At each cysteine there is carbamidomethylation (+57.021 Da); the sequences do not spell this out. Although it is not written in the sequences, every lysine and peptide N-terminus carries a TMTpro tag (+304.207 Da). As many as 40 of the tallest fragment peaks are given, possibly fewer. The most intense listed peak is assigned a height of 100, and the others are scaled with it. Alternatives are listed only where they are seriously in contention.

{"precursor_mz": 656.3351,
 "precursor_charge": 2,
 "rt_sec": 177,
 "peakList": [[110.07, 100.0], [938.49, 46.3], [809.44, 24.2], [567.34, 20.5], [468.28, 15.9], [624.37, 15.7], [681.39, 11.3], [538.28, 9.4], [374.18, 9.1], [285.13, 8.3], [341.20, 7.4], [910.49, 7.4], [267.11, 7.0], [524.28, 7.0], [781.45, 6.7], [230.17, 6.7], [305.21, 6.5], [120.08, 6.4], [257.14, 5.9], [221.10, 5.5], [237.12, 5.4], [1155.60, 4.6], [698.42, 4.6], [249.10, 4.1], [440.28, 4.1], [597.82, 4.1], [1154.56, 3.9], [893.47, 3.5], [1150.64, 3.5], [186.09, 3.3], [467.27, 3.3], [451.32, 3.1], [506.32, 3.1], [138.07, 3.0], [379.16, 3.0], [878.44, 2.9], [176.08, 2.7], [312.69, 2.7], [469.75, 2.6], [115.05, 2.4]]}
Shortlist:
  YVGGQEHFA (confident, 99%)
Modifications: only the fixed ones | Formula: C54[13C]7H87N13[15N]2O17 | Calculated monoisotopic mass: 1310.6580 Da | Termini: one end was not made by the enzyme | Stretches of unproven order: F8-A9
Assigned peaks: {"imm(H)": 110.07, "internal GG": 115.05, "imm(F)": 120.08, "internal GQ": 186.09, "y_2": 237.12, "internal EH-H2O": 249.10, "internal HF-CO": 257.14, "internal EH": 267.11, "internal HF": 285.13, "intact tag": 305.21, "y_3": 374.18, "a_1": 440.28, "b_1": 468.28, "b_7^2+": 538.28, "b_2": 567.34, "b_3": 624.37, "b_4": 681.39, "a_5": 781.45, "b_5": 809.44, "a_6": 910.49, "b_6": 938.49}

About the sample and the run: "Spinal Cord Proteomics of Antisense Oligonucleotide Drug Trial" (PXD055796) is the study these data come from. Sampled organism(s): Homo sapiens. The sample: run type: fraction series; material: spinal cord tissue; extract: high-pH reversed-phase peptide fraction; fraction: 58. The digesting enzyme was trypsin. Instrument: Orbitrap Astral (fragmentation by HCD).